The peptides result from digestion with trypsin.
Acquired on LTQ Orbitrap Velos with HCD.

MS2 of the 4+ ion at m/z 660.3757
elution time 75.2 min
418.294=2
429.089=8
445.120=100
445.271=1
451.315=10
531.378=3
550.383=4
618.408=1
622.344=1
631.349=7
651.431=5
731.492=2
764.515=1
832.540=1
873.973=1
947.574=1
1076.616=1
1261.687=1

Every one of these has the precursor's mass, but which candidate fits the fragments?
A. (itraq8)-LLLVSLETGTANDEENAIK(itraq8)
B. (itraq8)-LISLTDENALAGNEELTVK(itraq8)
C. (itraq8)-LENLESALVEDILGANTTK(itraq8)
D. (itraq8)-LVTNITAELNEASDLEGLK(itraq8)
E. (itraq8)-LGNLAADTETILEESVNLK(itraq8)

Select B ((itraq8)-LISLTDENALAGNEELTVK(itraq8)).

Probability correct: 99%
Ion assignments:
ion	m/z
b1	418.294
y1	451.315
b2	531.378
y2	550.383
b3	618.408
y3	651.431
b4	731.492
y4	764.515
b5	832.540
b6	947.574
b7	1076.616
b9	1261.687